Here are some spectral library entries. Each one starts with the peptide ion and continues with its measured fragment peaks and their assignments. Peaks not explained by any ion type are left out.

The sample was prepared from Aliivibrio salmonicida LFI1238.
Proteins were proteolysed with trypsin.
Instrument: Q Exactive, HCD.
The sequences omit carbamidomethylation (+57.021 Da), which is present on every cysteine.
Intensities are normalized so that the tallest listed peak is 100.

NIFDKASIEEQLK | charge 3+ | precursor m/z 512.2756
{917.493, 18} = y8|{846.456, 19} = y7|{759.426, 6} = y6|{654.346, 9} = y11²⁺|{646.340, 17} = y5|
{628.329, 4} = y5-H2O|{580.812, 6} = y10²⁺|{523.298, 13} = y9²⁺|{517.298, 8} = y4|{499.288, 3} = y4-H2O|
{462.235, 8} = int(FDKA)|{391.198, 3} = int(FDK)|{388.255, 4} = y3|{387.151, 4} = int(EEQ)|{371.228, 4} = y3-NH3|
{370.244, 3} = y3-H2O|{369.140, 5} = int(EEQ-H2O)|{315.166, 3} = int(DKA)|{260.197, 10} = y2|{228.134, 12} = b2|
{200.139, 100} = a2|{147.113, 31} = y1|{130.086, 20} = y1-NH3|{129.102, 68} = y1-H2O|{120.081, 25} = immonium F
Assignment confidence: 99%

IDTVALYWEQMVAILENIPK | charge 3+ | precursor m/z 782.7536
{996.610, 10} = y9|{897.539, 29} = y8|{826.503, 16} = y7|{713.421, 21} = y6|{600.337, 11} = y5|
{500.270, 13} = b5|{482.262, 10} = b5-H2O|{411.225, 12} = b4-H2O|{387.187, 15} = int(DTVA)|{357.250, 10} = y3|
{357.177, 17} = int(LEN)|{330.165, 35} = b3|{316.150, 11} = int(DTV)|{312.155, 20} = b3-H2O|{298.140, 11} = int(DTV-H2O)|
{284.197, 11} = int(VAL)|{244.165, 51} = y2|{229.118, 100} = b2|{201.123, 12} = a2
Assignment confidence: 99%

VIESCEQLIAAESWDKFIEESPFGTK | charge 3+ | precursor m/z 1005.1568
{2055.009, 11} = y18|{1941.921, 31} = y17|{1870.885, 22} = y16|{1799.850, 14} = y15|{1670.804, 25} = y14|
{1583.777, 12} = y13|{1401.153, 27} = y24²⁺|{1397.691, 18} = y12|{1392.152, 13} = y24-H2O²⁺|{1336.633, 23} = y23²⁺|
{1293.118, 9} = y22²⁺|{1282.668, 23} = y11|{1213.097, 13} = y21²⁺|{1154.573, 34} = y10|{1148.580, 12} = y20²⁺|
{1140.067, 9} = y20-NH3²⁺|{1085.049, 31} = y19²⁺+i|{1084.549, 18} = y19²⁺|{1028.008, 31} = y18²⁺|{1007.504, 30} = y9|
{971.465, 36} = y17²⁺|{935.949, 18} = y16²⁺|{894.420, 36} = y8|{876.404, 12} = y8-H2O|{835.907, 11} = y14²⁺|
{765.377, 26} = y7|{636.335, 45} = y6|{549.303, 64} = y5|{505.170, 14} = int(SCEQ)|{452.250, 9} = y4|
{418.139, 24} = int(CEQ)|{377.112, 16} = int(ESC)|{359.102, 23} = int(ESC-H2O)|{342.202, 25} = b3|{305.182, 26} = y3|
{290.080, 21} = int(CE)|{262.085, 9} = int(CE-CO)|{258.108, 13} = int(EQ)|{248.070, 15} = int(SC)|{245.128, 9} = int(PF)|
{243.134, 21} = int(IE)|{217.133, 11} = int(PF-CO)|{215.139, 12} = int(IE-CO)|{213.160, 100} = b2
Assignment confidence: 99%

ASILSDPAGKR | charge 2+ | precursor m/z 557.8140
{843.467, 9} = y8|{730.383, 17} = y7|{643.351, 5} = y6|{528.325, 42} = y5|{522.294, 2} = y10²⁺|
{511.298, 2} = y5-NH3|{478.779, 3} = y9²⁺|{422.237, 6} = y8²⁺|{365.695, 2} = y7²⁺|{360.234, 1} = y3|
{322.179, 1} = y6²⁺|{316.149, 2} = int(LSD)|{314.207, 2} = int(SIL)|{298.139, 1} = int(LSD-H2O)|{272.160, 13} = b3|
{264.666, 4} = y5²⁺|{254.149, 32} = b3-H2O|{244.165, 1} = a3|{227.175, 4} = int(IL)|{201.123, 4} = int(SI)|
{199.180, 7} = int(IL-CO)|{186.123, 1} = int(GK)|{175.119, 9} = y1|{173.128, 5} = int(SI-CO)|{159.076, 5} = b2|
{141.066, 1} = b2-H2O|{131.081, 3} = a2|{86.097, 100} = immonium L/I|{84.081, 5} = immonium K-NH3
Assignment confidence: 99%

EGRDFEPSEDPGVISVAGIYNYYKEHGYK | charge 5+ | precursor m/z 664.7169
{1364.628, 32} = y10|{1316.539, 18} = b12|{1201.567, 25} = y9|{1162.464, 53} = b10|{1144.453, 25} = b10-H2O|
{1087.520, 22} = y8|{1047.437, 14} = b9|{952.981, 14} = y16²⁺|{924.456, 28} = y7|{918.388, 8} = b8|
{896.438, 40} = y15²⁺|{852.922, 19} = y14²⁺|{803.388, 82} = y13²⁺|{794.879, 10} = y13-NH3²⁺|{767.869, 63} = y12²⁺|
{761.394, 18} = y6|{739.358, 11} = y11²⁺|{734.309, 100} = b6|{716.298, 33} = b6-H2O|{708.306, 35} = b13²⁺|
{706.314, 14} = a6|{699.301, 11} = b13-H2O²⁺|{683.316, 38} = y10²⁺+i|{682.816, 33} = y10²⁺|{658.773, 44} = b12²⁺|
{649.767, 20} = b12-H2O²⁺|{633.298, 16} = y5|{605.267, 18} = b5|{601.286, 14} = y9²⁺|{587.258, 34} = b5-H2O|
{583.236, 22} = int(PSEDPG)|{581.736, 14} = b10²⁺|{504.256, 25} = y4|{458.199, 13} = b4|{440.188, 22} = b4-H2O|
{429.161, 62} = int(PSED)|{367.197, 25} = y3|{315.165, 11} = int(SVAG)|{314.134, 8} = int(EPS)|{310.176, 9} = y2|
{296.124, 9} = int(EPS-H2O)|{278.113, 19} = int(YN)|{270.108, 15} = int(DPG)|{258.144, 10} = int(KE)|{254.150, 23} = int(PGV)|
{242.150, 11} = int(AGI)|{240.134, 19} = int(KE-H2O)
Assignment confidence: 99%

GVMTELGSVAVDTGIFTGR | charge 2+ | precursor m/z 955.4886
{1622.836, 5} = y16|{1521.791, 8} = y15|{1392.748, 39} = y14|{1279.663, 100} = y13|{1261.654, 7} = y13-H2O|
{1222.643, 33} = y12|{1135.610, 31} = y11|{1036.541, 100} = y10|{965.504, 36} = y9|{866.435, 42} = y8|
{757.353, 6} = b8-H2O|{751.408, 72} = y7|{670.323, 5} = b7-H2O|{650.361, 14} = y6|{631.312, 6} = b6|
{613.301, 10} = b6-H2O|{603.317, 4} = a6|{593.340, 4} = y5|{518.227, 8} = b5|{500.217, 16} = b5-H2O|
{490.232, 5} = a5|{480.256, 26} = y4|{475.222, 5} = int(MTEL)|{463.230, 4} = y4-NH3|{401.202, 5} = int(TELG)|
{389.185, 9} = b4|{387.186, 6} = int(ELGS)|{371.174, 11} = b4-H2O|{362.137, 11} = int(MTE)|{344.182, 7} = int(TEL)|
{344.127, 12} = int(MTE-H2O)|{333.188, 12} = y3|{326.170, 4} = int(TEL-H2O)|{300.155, 4} = int(ELG)|{288.137, 11} = b3|
{286.139, 5} = int(AVD)|{258.144, 4} = int(LGS)|{243.134, 4} = int(EL)|{240.134, 6} = int(LGS-H2O)|{233.095, 15} = int(MT)|
{232.140, 14} = y2|{231.097, 13} = int(TE)|{225.123, 4} = int(EL-H2O)|{215.085, 17} = int(MT-H2O)|{213.087, 5} = int(TE-H2O)|
{205.100, 6} = int(MT-CO)|{175.119, 10} = y1|{157.097, 6} = b2
Assignment confidence: 99%